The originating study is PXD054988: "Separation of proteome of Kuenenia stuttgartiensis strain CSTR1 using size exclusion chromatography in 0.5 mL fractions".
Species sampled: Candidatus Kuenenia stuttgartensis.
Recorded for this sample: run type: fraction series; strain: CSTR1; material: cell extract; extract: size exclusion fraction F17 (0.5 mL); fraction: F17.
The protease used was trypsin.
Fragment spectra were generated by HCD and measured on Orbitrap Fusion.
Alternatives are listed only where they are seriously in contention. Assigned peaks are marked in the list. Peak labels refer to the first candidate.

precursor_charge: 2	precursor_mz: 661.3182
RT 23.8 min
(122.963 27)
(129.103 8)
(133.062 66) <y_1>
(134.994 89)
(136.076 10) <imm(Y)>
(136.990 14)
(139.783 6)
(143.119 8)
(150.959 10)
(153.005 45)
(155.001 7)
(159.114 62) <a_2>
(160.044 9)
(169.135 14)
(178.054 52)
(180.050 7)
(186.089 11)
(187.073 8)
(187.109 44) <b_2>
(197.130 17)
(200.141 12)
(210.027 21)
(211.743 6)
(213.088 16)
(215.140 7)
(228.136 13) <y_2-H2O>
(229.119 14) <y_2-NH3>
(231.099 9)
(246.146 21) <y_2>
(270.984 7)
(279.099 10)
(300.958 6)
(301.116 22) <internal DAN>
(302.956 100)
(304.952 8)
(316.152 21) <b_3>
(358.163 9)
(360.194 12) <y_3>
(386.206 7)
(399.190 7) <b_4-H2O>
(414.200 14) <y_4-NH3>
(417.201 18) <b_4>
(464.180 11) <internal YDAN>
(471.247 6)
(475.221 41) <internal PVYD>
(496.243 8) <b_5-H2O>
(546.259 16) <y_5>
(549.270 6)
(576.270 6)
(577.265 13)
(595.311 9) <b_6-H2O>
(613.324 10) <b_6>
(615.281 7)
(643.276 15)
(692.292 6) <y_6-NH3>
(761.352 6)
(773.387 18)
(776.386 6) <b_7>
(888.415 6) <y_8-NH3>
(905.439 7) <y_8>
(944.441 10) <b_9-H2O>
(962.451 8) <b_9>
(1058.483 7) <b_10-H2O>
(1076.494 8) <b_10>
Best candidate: SVETPVYDANIN (0.99)
PTMs: none
Formula: C57H88N14O22
Precursor mass error: +1.6 ppm
Intensity explained: 43%
Backbone bonds with an ion: 8 of 11
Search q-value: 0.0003
Source protein: Putative UDP-glucose 4-epimerase (RmlB, Q1Q482)
Species: Kuenenia stuttgartiensis
Specificity: one end was not made by the enzyme
Order taken from the database: S1-V2, P5-V6, D8-A9